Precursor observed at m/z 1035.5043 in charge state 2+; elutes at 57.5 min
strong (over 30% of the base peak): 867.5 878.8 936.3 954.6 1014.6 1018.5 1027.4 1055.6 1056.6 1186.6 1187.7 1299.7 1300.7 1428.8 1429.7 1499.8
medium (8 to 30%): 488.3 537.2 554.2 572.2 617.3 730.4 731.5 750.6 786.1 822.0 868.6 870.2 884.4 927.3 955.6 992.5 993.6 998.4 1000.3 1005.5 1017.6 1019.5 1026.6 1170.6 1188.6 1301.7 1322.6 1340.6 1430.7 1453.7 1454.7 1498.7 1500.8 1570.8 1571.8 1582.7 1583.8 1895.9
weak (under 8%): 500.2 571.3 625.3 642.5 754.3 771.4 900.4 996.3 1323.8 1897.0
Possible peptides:
* AQDNAAAELMTSHLEALER (99%)
Modified residues: none; Calculated monoisotopic mass: 2068.9848 Da; Intensity explained: 75%; Cleavages seen: 15 of 18; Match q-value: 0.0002; From protein: Chemotaxis protein (BAE27_04895, A0A1E7YVW1); Species: Acidithiobacillus caldus; Residues the ladder does not order: N4-A5, A16-E18
Ions assigned:
ion	m/z
y4	488.3
y5 +E	617.3
y6 +L	730.4
y7 +H	867.5
y8 +S	954.6
y9 +T	1055.6
y10 +M	1186.6
y11 +L	1299.7
y12 +E	1428.8
y13 +A	1499.8
y13(2+)	750.6
y14 +A	1570.8
y14(2+)	786.1
y16(2+) +NA	878.8
y17(2+) +D	936.3
y18(2+) +Q	1000.3
b5	500.2
b6 +A	571.3
b7 +A	642.5
b8 +E	771.4
b9 +L	884.4
b13	1340.6
b14 +L	1453.7
b15 +E	1582.7
b18 +ALE	1895.9
b6-17	554.2
b7-17	625.3
b8-17	754.3
b10-17	998.4
b13-18	1322.6
precursor-18(2+)	1026.6
precursor-17(2+)	1027.4
y6+i	731.5
y7+i	868.6
y8+i	955.6
y9+i	1056.6
y10+i	1187.7
y11+i	1300.7
b13-18+i	1323.8
y12+i	1429.7
b14+i	1454.7
y13+i	1500.8
y14+i	1571.8
b15+i	1583.8
b18+i	1897.0

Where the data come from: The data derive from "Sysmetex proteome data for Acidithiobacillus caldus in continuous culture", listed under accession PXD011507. Species: Acidithiobacillus caldus. Sample details: strain: DSM 8584; genome: GCF_000175575.2; setting: axenic continuous culture, 38 °C; medium: Mackintosh basal salt medium with 5 mM potassium tetrathionate, pH 2.0. The protease here was trypsin. Instrument = LTQ Orbitrap Elite; fragmentation = CID. MS2 resolution: low (0.5 m/z tolerance).